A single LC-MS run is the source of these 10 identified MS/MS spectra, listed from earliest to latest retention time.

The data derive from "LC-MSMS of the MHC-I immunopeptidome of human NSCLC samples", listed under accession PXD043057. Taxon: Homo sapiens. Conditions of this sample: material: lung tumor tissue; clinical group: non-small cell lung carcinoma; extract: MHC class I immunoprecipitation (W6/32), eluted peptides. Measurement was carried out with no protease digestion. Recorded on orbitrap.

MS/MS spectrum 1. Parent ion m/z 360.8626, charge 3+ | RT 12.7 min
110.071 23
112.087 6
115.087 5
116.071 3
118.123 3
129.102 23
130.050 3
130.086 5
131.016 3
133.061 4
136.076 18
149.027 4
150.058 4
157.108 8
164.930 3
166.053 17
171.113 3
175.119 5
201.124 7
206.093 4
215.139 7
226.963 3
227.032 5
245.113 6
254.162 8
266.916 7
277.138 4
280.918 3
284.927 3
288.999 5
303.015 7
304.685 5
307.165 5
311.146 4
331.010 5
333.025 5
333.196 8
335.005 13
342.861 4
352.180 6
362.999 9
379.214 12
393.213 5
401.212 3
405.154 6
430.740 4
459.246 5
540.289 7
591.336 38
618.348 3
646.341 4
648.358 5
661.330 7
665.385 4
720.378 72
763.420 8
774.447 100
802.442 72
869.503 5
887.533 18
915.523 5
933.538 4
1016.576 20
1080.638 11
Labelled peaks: 166.053 -> y1 +M[Oxidation], 254.162 -> b2 +RP, 304.685 -> b5 2+ +PTR, 665.385 -> b6 +G, 333.196 -> b6 2+, 802.442 -> b7 +H, 915.523 -> b8 +L, 215.139 -> y2-CH4SO, 763.420 -> y7-CH4SO, 591.336 -> b5-NH3, 648.358 -> b6-NH3, 393.213 -> b7-NH3 2+, 774.447 -> a7, 887.533 -> a8, 646.341 -> internal PPTRGH, 110.071 -> immonium H, 112.087 -> immonium R-NH3
Proposed peptide: RPPTRGHLM[Oxidation]
Chance of being right: 99%
Lower-ranked matches: n/a

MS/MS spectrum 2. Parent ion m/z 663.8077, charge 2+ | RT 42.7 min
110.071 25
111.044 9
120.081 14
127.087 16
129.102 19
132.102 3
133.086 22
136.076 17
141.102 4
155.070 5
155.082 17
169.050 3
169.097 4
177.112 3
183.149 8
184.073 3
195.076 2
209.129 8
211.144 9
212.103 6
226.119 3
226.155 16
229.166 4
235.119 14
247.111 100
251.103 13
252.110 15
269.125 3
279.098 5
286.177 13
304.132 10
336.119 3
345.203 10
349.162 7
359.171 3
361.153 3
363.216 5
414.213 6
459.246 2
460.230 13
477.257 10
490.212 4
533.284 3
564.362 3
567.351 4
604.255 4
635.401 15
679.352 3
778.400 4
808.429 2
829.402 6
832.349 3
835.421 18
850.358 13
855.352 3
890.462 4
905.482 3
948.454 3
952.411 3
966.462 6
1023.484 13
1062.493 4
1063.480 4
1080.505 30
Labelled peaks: 247.111 -> y2 +PM, 304.132 -> y3 +G, 361.153 -> y4 +G, 850.358 -> y9, 226.155 -> b2 +KP, 363.216 -> b3 +H, 477.257 -> b4 +N, 778.400 -> b7 +PGF, 835.421 -> b8 +G, 966.462 -> b9 +M, 1023.484 -> b10 +G, 1080.505 -> b11 +G, 209.129 -> b2-NH3, 345.203 -> b3-H2O, 459.246 -> b4-H2O, 460.230 -> b4-NH3, 948.454 -> b9-H2O, 1062.493 -> b11-H2O, 1063.480 -> b11-NH3, 127.087 -> internal PG-CO, 155.082 -> internal PG, 212.103 -> internal NP, 235.119 -> internal PH, 252.110 -> internal HN, 269.125 -> internal NPG, 349.162 -> internal PHN, 359.171 -> internal PGFG, 490.212 -> internal PGFGM, 110.071 -> immonium H, 120.081 -> immonium F
Proposed peptide: KPHNPGFGMGGPM
Chance of being right: 99%
Lower-ranked matches: n/a

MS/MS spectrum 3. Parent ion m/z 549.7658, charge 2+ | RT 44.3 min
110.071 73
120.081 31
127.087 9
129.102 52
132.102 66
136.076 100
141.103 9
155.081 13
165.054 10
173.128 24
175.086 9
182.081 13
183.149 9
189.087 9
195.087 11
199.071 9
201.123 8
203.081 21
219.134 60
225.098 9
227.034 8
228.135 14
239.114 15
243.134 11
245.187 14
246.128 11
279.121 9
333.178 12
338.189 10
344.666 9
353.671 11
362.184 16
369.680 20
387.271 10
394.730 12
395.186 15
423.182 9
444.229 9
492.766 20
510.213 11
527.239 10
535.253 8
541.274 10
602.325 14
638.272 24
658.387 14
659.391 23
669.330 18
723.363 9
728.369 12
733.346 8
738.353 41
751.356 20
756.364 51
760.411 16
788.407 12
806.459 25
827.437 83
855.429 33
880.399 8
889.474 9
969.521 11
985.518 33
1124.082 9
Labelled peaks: 132.102 -> y1 +L, 219.134 -> y2 +S, 155.081 -> b2 +GP, 423.182 -> b4 +MH, 510.213 -> b5 +S, 638.272 -> b6 +Q, 751.356 -> b7 +L, 880.399 -> b8 +E, 201.123 -> y2-H2O, 733.346 -> b7-H2O, 127.087 -> a2, 395.186 -> a4, 723.363 -> a7, 110.071 -> immonium H
Proposed peptide: GPMHSQLESL
Chance of being right: 99%
Lower-ranked matches: n/a

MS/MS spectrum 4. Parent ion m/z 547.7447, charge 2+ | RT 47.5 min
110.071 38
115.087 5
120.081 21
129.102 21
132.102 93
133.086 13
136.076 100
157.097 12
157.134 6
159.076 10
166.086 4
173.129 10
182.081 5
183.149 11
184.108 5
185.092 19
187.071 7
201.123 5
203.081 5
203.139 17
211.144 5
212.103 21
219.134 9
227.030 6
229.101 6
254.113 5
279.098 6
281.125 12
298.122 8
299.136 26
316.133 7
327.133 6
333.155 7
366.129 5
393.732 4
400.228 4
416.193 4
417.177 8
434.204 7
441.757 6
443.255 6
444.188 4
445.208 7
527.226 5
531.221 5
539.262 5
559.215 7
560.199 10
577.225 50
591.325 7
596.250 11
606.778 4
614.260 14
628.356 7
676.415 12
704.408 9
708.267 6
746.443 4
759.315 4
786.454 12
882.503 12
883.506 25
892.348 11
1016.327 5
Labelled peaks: 132.102 -> y1 +L, 203.139 -> y2 +A, 185.092 -> b2 +SP, 316.133 -> b3 +M, 527.226 -> b5 +PN, 614.260 -> b6 +S, 892.348 -> b8 +YD, 298.122 -> b3-H2O, 596.250 -> b6-H2O, 759.315 -> b7-H2O, 157.097 -> a2, 281.125 -> internal PNS-H2O, 299.136 -> internal PNS, 366.129 -> internal SYD, 577.225 -> internal PNSYD, 136.076 -> immonium Y
Proposed peptide: SPMPNSYDAL
Chance of being right: 99%
Lower-ranked matches: n/a

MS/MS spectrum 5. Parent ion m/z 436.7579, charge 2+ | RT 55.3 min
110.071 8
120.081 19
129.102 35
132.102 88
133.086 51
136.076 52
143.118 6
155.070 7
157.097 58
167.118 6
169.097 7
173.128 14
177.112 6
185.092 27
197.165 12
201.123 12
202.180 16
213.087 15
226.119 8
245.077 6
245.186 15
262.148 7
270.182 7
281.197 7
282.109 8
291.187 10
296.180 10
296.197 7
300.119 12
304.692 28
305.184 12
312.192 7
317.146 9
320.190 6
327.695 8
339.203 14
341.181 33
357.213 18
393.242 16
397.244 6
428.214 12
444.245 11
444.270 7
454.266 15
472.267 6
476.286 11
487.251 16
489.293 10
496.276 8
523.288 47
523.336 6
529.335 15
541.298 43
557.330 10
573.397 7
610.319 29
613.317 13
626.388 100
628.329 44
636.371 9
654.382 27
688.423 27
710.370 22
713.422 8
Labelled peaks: 132.102 -> y1 +L, 245.186 -> y2 +L, 573.397 -> y5 +KLS, 688.423 -> y6 +D, 393.242 -> y7 2+ +P, 185.092 -> b2 +SP, 300.119 -> b3 +D, 428.214 -> b4 +K, 541.298 -> b5 +L, 628.329 -> b6 +S, 282.109 -> b3-H2O, 523.288 -> b5-H2O, 262.148 -> b5-H2O 2+, 610.319 -> b6-H2O, 157.097 -> a2, 341.181 -> internal PDK, 357.213 -> internal DKL, 444.245 -> internal DKLS, 454.266 -> internal PDKL, 654.382 -> internal PDKLSL
Proposed peptide: SPDKLSLL
Chance of being right: 99%
Lower-ranked matches: n/a

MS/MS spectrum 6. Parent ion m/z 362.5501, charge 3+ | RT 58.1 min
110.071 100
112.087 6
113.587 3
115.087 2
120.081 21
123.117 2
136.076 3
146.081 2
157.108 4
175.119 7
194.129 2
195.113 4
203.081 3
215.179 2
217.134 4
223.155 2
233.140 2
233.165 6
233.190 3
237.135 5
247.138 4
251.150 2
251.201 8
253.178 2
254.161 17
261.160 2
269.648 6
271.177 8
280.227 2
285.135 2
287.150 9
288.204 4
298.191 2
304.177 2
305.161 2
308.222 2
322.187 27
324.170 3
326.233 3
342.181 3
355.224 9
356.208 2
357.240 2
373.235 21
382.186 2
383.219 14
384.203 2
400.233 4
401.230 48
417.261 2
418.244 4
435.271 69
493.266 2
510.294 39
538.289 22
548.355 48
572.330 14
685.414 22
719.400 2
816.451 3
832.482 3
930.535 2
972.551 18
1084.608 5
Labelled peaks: 288.204 -> y2 +RL, 435.271 -> y3 +F, 548.355 -> y4 +L, 685.414 -> y5 +H, 832.482 -> y6 +F, 254.161 -> b2 +RP, 401.230 -> b3 +F, 538.289 -> b4 +H, 269.648 -> b4 2+, 271.177 -> y2-NH3, 417.261 -> y3-H2O, 418.244 -> y3-NH3, 237.135 -> b2-NH3, 383.219 -> b3-H2O, 384.203 -> b3-NH3, 373.235 -> a3, 510.294 -> a4, 223.155 -> internal HL-CO, 233.165 -> internal LF-CO, 251.150 -> internal HL, 261.160 -> internal LF, 285.135 -> internal FH, 304.177 -> internal FR, 382.186 -> internal PFH, 110.071 -> immonium H, 112.087 -> immonium R-NH3, 120.081 -> immonium F
Proposed peptide: RPFHLFRL
Chance of being right: 99%
Lower-ranked matches: n/a

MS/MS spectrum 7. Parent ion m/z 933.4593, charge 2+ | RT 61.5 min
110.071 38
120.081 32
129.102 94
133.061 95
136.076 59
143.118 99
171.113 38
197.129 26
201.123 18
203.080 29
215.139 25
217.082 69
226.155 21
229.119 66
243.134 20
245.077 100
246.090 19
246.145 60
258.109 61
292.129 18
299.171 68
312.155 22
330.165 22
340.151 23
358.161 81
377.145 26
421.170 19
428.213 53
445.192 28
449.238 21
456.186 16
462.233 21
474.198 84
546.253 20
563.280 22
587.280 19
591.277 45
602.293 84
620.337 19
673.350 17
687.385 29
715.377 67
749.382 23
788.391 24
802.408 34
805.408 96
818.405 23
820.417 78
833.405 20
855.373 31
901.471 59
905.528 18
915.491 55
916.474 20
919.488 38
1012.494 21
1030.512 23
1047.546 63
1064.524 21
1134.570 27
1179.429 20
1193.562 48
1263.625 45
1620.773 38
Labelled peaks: 133.061 -> y1 +N, 246.145 -> y2 +I, 171.113 -> b2 +GL, 299.171 -> b3 +Q, 428.213 -> b4 +E, 591.277 -> b5 +Y, 919.488 -> b8 +KSL, 1047.546 -> b9 +Q, 1134.570 -> b10 +S, 1263.625 -> b11 +E, 1620.773 -> b14 +LDE, 229.119 -> y2-NH3, 358.161 -> y3-NH3, 788.391 -> b7-H2O, 901.471 -> b8-H2O, 1030.512 -> b9-NH3, 143.118 -> a2, 563.280 -> a5, 312.155 -> internal SEL-H2O, 330.165 -> internal SEL, 421.170 -> internal QEY, 445.192 -> internal SELD, 136.076 -> immonium Y
Proposed peptide: GLQEYKSLQSELDEIN
Chance of being right: 99%
Lower-ranked matches: n/a

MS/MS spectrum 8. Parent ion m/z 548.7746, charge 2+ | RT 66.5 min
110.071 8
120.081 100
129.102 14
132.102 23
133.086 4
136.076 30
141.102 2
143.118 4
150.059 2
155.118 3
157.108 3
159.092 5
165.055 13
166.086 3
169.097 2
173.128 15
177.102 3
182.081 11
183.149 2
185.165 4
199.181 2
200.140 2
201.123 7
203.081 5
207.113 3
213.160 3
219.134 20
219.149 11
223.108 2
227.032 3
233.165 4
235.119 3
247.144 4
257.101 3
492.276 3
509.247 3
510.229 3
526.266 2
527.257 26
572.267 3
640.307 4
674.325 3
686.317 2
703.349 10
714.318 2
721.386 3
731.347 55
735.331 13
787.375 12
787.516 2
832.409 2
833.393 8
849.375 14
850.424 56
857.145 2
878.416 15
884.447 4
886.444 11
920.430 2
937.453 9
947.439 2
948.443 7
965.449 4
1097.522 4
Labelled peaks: 132.102 -> y1 +L, 219.134 -> y2 +S, 527.257 -> b5, 674.325 -> b6 +F, 731.347 -> b7 +G, 878.416 -> b8 +F, 965.449 -> b9 +S, 201.123 -> y2-H2O, 509.247 -> b5-H2O, 510.229 -> b5-NH3, 714.318 -> b7-NH3, 947.439 -> b9-H2O, 703.349 -> a7, 850.424 -> a8, 937.453 -> a9, 120.081 -> immonium F
Proposed peptide: RPTGDFGFSL
Chance of being right: 99%
Lower-ranked matches: n/a

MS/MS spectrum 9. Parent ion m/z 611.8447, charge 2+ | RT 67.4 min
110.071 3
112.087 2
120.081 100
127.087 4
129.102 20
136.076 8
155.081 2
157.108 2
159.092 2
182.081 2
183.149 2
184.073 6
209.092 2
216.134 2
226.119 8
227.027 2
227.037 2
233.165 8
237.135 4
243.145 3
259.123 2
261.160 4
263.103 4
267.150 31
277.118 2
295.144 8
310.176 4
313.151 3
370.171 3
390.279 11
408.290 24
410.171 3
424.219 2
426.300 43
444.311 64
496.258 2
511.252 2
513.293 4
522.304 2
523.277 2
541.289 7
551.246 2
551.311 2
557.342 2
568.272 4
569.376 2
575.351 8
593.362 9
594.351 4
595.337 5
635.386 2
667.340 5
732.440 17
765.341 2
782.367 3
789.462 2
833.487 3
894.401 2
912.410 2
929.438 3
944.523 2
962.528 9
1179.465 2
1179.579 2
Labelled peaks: 182.081 -> y1 +Y, 522.304 -> y4 +LAR, 635.386 -> y5 +I, 732.440 -> y6 +P, 833.487 -> y7 +T, 962.528 -> y8 +E, 261.160 -> b2 +LF, 944.523 -> y8-H2O, 233.165 -> a2, 112.087 -> immonium R-NH3, 120.081 -> immonium F, 136.076 -> immonium Y
Proposed peptide: LFETPILARY
Chance of being right: 99%
Lower-ranked matches: n/a
Probably mixed in: FFFDVGSNKY (2+), giving 295.144 -> b2, 310.176 -> y2, 424.219 -> y3, 511.252 -> y4, 568.272 -> y5, 667.340 -> y6, 782.367 -> y7, 929.438 -> y8

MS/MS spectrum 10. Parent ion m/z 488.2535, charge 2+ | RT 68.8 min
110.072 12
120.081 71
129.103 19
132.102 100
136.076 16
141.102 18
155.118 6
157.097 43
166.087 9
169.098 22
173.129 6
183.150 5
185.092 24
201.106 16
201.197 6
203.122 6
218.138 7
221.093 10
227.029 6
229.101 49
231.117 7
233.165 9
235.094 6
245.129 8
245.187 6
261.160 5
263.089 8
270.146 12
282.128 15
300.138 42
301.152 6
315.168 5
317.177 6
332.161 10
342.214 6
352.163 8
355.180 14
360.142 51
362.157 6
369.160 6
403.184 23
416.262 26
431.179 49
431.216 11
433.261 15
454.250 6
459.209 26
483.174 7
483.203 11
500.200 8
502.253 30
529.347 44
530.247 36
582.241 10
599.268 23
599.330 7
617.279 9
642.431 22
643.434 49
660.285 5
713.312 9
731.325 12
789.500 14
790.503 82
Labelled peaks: 132.102 -> y1 +L, 245.187 -> y2 +I, 169.098 -> b2 +AP, 300.138 -> b3 +M, 431.179 -> b4 +M, 530.247 -> b5 +V, 617.279 -> b6 +S, 731.325 -> b7 +N, 282.128 -> b3-H2O, 599.268 -> b6-H2O, 713.312 -> b7-H2O, 141.102 -> a2, 403.184 -> a4, 502.253 -> a5, 301.152 -> internal VSN, 315.168 -> internal SNI, 360.142 -> internal PMM, 362.157 -> internal MMV, 459.209 -> internal PMMV, 660.285 -> internal PMMVSN
Proposed peptide: APMMVSNIL
Chance of being right: 99%
Lower-ranked matches: n/a
Probably mixed in: SPFLLGRAL (2+), giving 185.092 -> b2, 332.161 -> b3, 416.262 -> y4, 529.347 -> y5, 642.431 -> y6, 789.500 -> y7